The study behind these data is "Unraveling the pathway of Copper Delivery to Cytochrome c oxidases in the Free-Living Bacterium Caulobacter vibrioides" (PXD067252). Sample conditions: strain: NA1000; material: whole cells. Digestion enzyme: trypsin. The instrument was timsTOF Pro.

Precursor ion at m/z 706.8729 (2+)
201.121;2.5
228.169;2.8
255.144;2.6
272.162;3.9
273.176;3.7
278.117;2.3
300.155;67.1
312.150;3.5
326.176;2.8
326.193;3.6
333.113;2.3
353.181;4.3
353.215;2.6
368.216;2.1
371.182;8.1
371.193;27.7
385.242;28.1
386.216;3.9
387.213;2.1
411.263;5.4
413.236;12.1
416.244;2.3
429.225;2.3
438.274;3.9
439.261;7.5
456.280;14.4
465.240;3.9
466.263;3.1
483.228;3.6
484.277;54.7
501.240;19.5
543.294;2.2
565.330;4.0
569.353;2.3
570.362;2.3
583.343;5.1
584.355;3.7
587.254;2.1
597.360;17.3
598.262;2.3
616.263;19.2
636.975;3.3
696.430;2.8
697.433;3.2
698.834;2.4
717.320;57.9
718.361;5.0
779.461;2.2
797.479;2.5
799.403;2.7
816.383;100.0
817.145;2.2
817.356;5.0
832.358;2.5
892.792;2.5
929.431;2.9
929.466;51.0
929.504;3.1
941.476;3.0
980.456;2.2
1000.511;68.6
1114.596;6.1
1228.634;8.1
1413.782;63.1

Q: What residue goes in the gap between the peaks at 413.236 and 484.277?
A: The step is 71.041; alanine (A) has residue mass 71.037 and matches it.

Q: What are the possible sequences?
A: LADIAIVTDDNPR, fairly confident, 95%

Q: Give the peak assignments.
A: [(255.144, "y2-17"), (272.162, "a3"), (300.155, "b3"), (371.193, "int ADIA"), (385.242, "a4"), (386.216, "y3"), (413.236, "b4"), (456.280, "a5"), (465.240, "y8^2"), (466.263, "b5-18"), (483.228, "y4-18"), (484.277, "b5"), (501.240, "y4"), (597.360, "b6"), (598.262, "y5-18"), (616.263, "y5"), (696.430, "b7"), (717.320, "y6"), (779.461, "b8-18"), (797.479, "b8"), (816.383, "y7"), (929.466, "y8"), (1000.511, "y9"), (1228.634, "y11")]

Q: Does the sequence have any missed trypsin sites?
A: Count: 0.

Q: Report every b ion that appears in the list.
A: b3, b4, b5, b6, b7 and b8.

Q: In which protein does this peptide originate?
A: UDP-N-acetylmuramoyl-L-alanyl-D-glutamate--2,6-diaminopimelate ligase (murE, Q9A595), residues 398 to 410.